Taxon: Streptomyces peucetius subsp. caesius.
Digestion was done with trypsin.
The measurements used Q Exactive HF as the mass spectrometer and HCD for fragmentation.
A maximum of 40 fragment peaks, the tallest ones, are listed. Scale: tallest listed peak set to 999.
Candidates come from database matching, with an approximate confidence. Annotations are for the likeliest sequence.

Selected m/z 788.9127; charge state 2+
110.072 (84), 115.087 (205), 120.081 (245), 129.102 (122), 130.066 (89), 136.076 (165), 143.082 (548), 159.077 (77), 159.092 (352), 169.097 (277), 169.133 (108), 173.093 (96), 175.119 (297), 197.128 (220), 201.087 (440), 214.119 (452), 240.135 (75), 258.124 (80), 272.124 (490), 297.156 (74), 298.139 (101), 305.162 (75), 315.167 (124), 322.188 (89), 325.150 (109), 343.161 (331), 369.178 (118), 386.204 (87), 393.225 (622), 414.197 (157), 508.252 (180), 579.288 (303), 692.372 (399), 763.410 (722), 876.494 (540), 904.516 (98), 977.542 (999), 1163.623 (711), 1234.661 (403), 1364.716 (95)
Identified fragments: a2 115.09, imm. F 120.08, b2 143.08, imm. W 159.09, internal AE-CO 173.09, y1 175.12, internal AE 201.09, b3 214.12, internal AW 258.12, internal AAE 272.12, y2-NH3 305.16, a4 315.17, y2 322.19, b4-H2O 325.15, b4 343.16, a5 386.20, y3 393.23, b5 414.20, y4 508.25, y5 579.29, y6 692.37, y7 763.41, y8 876.49, y9 977.54, y10 1163.62, y11 1234.66
Call: AAAEAWTLALADAFR
Certainty: firm, 99%
Elemental formula: C72H109N19O21
Theoretical neutral mass: 1575.8045 Da
Precursor mass error: +4.0 ppm
Backbone bonds with an ion: 13 of 14
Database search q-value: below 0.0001
Protein match: SDR family NAD(P)-dependent oxidoreductase (OGH68_04265, A0ABY6I1P9)
Protein's organism: Streptomyces peucetius
Measured neutral mass: 1575.811 Da